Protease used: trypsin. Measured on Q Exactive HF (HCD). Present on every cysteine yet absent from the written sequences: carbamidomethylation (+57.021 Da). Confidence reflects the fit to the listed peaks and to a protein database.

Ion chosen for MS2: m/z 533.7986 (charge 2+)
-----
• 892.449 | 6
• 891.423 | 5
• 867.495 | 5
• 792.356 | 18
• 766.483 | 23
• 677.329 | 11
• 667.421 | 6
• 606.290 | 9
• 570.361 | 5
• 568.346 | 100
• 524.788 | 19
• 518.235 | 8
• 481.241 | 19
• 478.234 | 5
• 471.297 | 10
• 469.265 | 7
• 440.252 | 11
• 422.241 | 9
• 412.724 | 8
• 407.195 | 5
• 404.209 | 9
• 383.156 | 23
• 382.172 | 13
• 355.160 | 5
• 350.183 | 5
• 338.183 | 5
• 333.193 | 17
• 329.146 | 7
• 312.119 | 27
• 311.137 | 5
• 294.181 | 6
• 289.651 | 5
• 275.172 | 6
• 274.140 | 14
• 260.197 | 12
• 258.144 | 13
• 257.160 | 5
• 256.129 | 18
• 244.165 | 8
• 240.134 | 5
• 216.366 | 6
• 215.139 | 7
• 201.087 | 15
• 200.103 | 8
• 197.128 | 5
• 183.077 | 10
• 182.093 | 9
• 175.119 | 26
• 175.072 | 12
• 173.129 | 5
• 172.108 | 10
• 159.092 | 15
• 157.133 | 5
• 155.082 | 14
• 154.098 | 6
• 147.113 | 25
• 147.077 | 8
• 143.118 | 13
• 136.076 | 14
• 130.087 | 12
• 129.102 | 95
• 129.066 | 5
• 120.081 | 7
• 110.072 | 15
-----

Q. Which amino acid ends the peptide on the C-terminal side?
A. Lysine, written K.

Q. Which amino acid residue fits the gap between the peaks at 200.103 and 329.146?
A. The interval measures 129.043 and matches glutamate (E), residue mass 129.043.

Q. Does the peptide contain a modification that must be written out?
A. None to report.

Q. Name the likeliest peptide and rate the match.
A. QAEAVPPVQK (very strong)

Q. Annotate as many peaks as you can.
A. y1-H2O at 129.102 | y1-NH3 at 130.087 | y1 at 147.113 | a2 at 172.108 | b2-H2O at 182.093 | b2-NH3 at 183.077 | b2 at 200.103 | y2-H2O at 257.160 | y2-NH3 at 258.144 | y2 at 275.172 | internal-VPP at 294.181 | b3-H2O at 311.137 | b3-NH3 at 312.119 | b3 at 329.146 | b4-H2O at 382.172 | b4-NH3 at 383.156 | internal-PPVQ at 422.241 | y4 at 471.297 | b5-H2O at 481.241 | y5 at 568.346 | y6 at 667.421 | y8 at 867.495

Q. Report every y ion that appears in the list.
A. y1, y2, y4, y5, y6 and y8.

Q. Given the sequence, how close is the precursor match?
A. Computed m/z 533.7982, giving +0.7 ppm error.

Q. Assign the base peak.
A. That's y5 at m/z 568.346, in other words the last 5 residues (PPVQK), charge 1+.

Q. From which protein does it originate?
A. Elongation factor 1-gamma 2 (LOC100832936, I1GXU5), residues 208 to 217.